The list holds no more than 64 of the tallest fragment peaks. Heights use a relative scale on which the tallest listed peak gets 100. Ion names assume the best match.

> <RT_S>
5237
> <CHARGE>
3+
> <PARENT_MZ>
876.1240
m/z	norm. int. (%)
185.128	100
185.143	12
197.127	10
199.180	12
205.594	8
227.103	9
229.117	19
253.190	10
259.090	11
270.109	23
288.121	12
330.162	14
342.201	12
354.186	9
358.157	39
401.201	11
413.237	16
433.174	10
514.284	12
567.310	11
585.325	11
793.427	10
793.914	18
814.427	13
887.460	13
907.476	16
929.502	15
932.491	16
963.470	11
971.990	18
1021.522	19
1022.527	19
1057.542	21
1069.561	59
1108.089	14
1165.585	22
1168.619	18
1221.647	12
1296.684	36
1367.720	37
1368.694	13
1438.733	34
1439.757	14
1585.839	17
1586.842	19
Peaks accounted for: b2 (185.128), internal LD (229.117), internal EE (259.090), internal LDT (330.162), internal LLD (342.201), internal VEE (358.157), internal LDTA (401.201), b4 (413.237), b5 (514.284), b6-H2O (567.310), b6 (585.325), y14 2+ (793.427), y16 2+ (907.476), y8 (932.491), y17-NH3 2+ (963.470), y17 2+ (971.990), y18 2+ (1021.522), y9 (1069.561), y10 (1168.619), y22 2+ (1221.647), y11 (1296.684), y12 (1367.720), y13 (1438.733), y14 (1585.839), y14 iso1 (1586.842)
Top candidate: ALLDTAVEEVFAAQVHNLEQSTLK (probable)
PTMs: none
Chemical formula: C116H188N30O39
Precursor error: -5.6 ppm
Cleavages seen: 13 of 23
Measured neutral mass: 2625.350 Da

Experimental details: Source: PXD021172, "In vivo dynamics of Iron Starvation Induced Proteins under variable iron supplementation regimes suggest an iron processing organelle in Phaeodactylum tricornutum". Material from Phaeodactylum tricornutum was analysed. Sample conditions: material: cells. Protease used: trypsin. Recorded on Q Exactive Plus.